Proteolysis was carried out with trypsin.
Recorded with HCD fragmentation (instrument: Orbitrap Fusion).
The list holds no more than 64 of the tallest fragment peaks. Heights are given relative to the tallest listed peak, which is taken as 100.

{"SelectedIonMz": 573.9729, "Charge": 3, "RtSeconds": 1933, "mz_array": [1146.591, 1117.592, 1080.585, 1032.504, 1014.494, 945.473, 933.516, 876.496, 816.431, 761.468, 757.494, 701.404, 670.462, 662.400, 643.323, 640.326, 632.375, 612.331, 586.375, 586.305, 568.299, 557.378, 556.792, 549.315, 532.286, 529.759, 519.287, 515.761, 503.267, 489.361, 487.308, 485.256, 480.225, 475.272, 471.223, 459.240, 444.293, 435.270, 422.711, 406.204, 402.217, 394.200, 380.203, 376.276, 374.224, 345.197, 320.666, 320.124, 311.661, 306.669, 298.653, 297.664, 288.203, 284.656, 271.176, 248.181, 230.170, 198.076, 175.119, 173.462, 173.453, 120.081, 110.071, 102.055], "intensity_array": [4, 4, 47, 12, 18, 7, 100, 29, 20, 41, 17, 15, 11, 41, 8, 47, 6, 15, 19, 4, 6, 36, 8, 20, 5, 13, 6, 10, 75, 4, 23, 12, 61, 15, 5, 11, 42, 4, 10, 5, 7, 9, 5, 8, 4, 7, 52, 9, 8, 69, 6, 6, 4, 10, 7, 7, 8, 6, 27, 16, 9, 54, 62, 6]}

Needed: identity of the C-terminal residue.
It is arginine (R).

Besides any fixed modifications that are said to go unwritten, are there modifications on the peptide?
Yes. Modification(s): a TMT 6/10/11-plex tag on the N-terminus.

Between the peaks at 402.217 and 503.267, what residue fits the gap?
The peaks are 101.050 apart, matching threonine (T) with residue mass 101.048.

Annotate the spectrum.
175.119 [y1] | 288.203 [y2] | 435.270 [y3] | 549.315 [y4] | 662.400 [y5] | 761.468 [y6] | 876.496 [y7] | 933.516 [y8] | 1080.585 [y9] | 459.240 [y12+++] | 345.197 [b1] | 402.217 [b2] | 503.267 [b3] | 640.326 [b4] | 320.666 [b4++] | 394.200 [b5++] | 422.711 [b6++] | 480.225 [b7++] | 529.759 [b8++] | 586.305 [b9++] | 643.323 [b10++] | 271.176 [y2-NH3] | 532.286 [y4-NH3] | 485.256 [b3-H2O] | 311.661 [b4-H2O++] | 471.223 [b7-H2O++] | 374.224 [a2] | 475.272 [a3] | 612.331 [a4] | 568.299 [prec-NH3+++] | 320.124 [int FGD] | 110.071 [imm. H] | 120.081 [imm. F] | 230.170 [tag ion]

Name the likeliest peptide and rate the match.
(tmt)-DGTHFGDVLNFLR - confident